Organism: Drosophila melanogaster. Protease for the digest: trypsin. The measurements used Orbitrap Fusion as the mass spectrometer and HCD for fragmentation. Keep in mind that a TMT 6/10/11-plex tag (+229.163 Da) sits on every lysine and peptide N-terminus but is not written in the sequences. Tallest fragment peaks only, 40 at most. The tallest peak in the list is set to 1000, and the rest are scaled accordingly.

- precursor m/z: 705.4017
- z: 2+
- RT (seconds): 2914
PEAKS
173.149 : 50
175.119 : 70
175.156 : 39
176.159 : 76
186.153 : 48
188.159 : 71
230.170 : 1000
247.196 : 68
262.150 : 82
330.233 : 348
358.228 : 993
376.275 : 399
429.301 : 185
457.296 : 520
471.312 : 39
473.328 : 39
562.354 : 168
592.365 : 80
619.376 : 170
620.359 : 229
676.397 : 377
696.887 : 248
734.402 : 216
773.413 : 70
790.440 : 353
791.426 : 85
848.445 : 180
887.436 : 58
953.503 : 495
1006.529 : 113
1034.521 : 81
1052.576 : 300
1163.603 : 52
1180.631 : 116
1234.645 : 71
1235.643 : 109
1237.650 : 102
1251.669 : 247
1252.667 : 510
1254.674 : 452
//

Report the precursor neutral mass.
By the relation M = (m/z − 1.00728) × 2, M is 1408.789 Da.

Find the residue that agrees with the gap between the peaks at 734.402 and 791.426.
Between the peaks lies a gap of 57.024, matching glycine (G), for which the residue mass is 57.021.

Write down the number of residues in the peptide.
8 residues in total.

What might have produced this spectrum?
1. QVYNGGWK (prob. 99%)

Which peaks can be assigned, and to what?
376.275 y1 +K; 562.354 y2 +W; 619.376 y3 +G; 676.397 y4 +G; 790.440 y5 +N; 953.503 y6 +Y; 1052.576 y7 +V; 358.228 b1 +Q; 457.296 b2 +V; 620.359 b3 +Y; 734.402 b4 +N; 791.426 b5 +G; 848.445 b6 +G; 1034.521 b7 +W; 773.413 b5-H2O; 330.233 a1; 429.301 a2; 592.365 a3; 1006.529 a7; 696.887 parent-NH3²⁺; 230.170 cleaved tag

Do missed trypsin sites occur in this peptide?
No missed cleavages.

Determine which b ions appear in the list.
b1, b2, b3, b4, b5, b6 and b7.

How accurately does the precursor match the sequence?
Calculated m/z: 705.4007; error: +1.4 ppm.